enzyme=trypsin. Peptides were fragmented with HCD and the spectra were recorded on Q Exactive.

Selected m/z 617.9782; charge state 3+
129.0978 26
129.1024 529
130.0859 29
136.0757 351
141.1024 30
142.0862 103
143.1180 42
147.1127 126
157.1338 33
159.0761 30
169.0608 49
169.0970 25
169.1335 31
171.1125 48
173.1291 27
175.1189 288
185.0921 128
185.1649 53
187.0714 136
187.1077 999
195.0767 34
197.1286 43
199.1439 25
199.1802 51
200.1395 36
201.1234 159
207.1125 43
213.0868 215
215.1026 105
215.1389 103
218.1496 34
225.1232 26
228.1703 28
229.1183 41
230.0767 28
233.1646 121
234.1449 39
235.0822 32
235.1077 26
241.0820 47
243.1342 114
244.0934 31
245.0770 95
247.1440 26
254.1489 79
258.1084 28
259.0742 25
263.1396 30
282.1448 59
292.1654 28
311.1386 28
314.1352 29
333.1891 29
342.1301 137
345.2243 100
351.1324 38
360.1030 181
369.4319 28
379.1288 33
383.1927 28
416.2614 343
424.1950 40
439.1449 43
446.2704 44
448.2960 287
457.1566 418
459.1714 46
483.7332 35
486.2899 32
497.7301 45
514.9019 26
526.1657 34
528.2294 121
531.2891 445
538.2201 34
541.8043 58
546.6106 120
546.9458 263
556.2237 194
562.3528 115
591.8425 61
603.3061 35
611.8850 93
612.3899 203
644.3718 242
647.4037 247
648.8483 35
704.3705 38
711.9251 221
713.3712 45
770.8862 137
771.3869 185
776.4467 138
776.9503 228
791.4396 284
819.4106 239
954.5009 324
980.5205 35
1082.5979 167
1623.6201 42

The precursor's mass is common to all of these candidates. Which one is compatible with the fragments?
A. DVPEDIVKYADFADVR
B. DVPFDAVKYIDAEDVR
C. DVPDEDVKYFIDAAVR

(C)
Series b and y, matched ions: 6 for A, 4 for B and 15 for C.

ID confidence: very strong
Peak identities: 136.0757 Imm-Y, 175.1189 y1, 187.1077 a2, 215.1026 b2, 258.1084 internal DAA, 342.1301 internal PDE, 345.2243 y3, 360.1030 internal DED, 416.2614 y4, 457.1566 internal PDED, 459.1714 internal DEDV, 528.2294 a5, 531.2891 y5, 541.8043 y9^2+, 546.6106 y14^3+, 556.2237 b5, 644.3718 y6, 648.8483 y11^2+, 704.3705 y12-18^2+, 713.3712 y12^2+, 770.8862 y13^2+, 771.3869 y13^2+ iso1, 791.4396 y7, 819.4106 y14^2+, 954.5009 y8, 1082.5979 y9